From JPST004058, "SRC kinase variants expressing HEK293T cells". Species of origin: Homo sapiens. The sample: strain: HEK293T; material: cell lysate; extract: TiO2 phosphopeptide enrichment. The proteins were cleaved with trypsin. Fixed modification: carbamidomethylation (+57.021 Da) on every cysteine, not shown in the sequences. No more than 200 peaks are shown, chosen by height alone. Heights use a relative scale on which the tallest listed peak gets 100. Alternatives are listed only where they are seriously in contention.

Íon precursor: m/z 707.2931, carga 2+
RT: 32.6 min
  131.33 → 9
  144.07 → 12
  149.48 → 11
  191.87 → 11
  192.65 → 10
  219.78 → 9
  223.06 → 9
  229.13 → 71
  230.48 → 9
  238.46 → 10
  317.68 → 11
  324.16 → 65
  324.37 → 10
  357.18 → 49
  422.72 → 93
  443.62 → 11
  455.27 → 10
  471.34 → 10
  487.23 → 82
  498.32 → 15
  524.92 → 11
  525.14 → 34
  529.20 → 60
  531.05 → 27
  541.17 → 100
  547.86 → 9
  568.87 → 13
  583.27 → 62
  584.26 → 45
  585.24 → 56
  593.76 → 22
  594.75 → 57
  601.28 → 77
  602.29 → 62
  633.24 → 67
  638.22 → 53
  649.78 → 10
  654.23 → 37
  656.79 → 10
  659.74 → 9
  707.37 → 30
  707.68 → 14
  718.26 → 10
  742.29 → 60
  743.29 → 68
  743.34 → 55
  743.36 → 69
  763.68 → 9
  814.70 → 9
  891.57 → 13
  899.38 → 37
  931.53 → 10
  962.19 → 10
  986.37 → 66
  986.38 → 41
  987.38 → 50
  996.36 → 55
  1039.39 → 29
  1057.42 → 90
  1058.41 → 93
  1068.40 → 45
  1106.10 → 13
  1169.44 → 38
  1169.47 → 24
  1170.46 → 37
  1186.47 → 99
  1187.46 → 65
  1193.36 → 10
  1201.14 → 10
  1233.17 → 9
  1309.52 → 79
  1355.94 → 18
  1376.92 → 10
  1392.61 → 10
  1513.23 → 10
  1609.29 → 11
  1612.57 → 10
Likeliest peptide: NLEAY(+79.97)AANPHSF (99%)
Mods: phosphorylation on Y5
Monoisotopic mass: 1412.5762 Da
Precursor mass error: -3.2 ppm
Explained intensity: 37%
Bond coverage: 7 of 11
Protein match: Suppressor of SWI4 1 homolog (PPAN, Q9NQ55)
Neutral mass: 1412.572 Da
Order not fixed by the main ion series: N1-L2, P9-F12
Annotated peaks: y4 at 487.23; y5 at 601.28; y7 at 743.34; y8 at 986.37; y9 at 1057.42; y9^2 at 529.20; y10 at 1186.47; b3 at 357.18; b6 at 742.29; y5-H2O at 583.27; y9-H2O at 1039.39; y10-NH3 at 1169.44; b5-NH3 at 654.23; y5 isotope at 602.29; y8 isotope at 987.38; y10 isotope at 1187.46